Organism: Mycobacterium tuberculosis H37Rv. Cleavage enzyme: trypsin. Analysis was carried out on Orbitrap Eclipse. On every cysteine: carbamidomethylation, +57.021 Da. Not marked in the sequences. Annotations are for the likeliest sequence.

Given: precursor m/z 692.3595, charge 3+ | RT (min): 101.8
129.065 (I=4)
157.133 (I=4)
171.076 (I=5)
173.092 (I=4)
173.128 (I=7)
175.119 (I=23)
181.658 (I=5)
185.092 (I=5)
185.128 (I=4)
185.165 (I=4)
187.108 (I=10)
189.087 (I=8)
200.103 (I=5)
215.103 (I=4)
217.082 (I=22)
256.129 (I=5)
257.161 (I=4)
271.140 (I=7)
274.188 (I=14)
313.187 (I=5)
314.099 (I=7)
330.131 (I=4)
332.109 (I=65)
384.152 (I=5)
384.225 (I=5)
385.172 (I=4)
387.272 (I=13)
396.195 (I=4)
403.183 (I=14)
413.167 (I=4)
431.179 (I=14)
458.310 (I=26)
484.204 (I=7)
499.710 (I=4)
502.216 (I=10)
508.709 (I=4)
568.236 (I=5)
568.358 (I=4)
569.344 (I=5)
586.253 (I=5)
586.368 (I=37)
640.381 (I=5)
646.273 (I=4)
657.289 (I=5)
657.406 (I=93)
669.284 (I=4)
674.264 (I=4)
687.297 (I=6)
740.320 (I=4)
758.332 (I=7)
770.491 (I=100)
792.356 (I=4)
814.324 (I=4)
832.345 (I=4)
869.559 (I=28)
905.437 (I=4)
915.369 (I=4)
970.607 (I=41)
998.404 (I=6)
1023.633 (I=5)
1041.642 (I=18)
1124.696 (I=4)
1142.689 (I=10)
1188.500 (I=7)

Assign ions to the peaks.
y1 +R 175.119 | y2 +V 274.188 | y3 +L 387.272 | y4 +A 458.310 | y5 +Q 586.368 | y6 +A 657.406 | y7 +L 770.491 | y8 +V 869.559 | y9 +T 970.607 | y10 +A 1041.642 | y11 +T 1142.689 | b2 +TD 217.082 | b3 +D 332.109 | b4 +V 431.179 | b5 +A 502.216 | b7 +GD 674.264 | y2-NH3 257.161 | y5-NH3 569.344 | y6-NH3 640.381 | y10-H2O 1023.633 | b3-H2O 314.099 | b4-H2O 413.167 | b5-H2O 484.204 | b9-H2O 814.324 | b10-H2O 915.369 | b13-H2O 1188.500 | a2 189.087 | a4 403.183 | a7 646.273 | AG internal 129.065 | LA-CO internal 157.133 | TA internal 173.092 | LA internal 185.128 | DV-CO internal 187.108 | AQ internal 200.103 | DV internal 215.103 | AQA internal 271.140 | LAQ internal 313.187 | DDV internal 330.131 | LAQA internal 384.225

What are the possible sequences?
  TDDVAGDGTTTATVLAQALVR | very high, 99%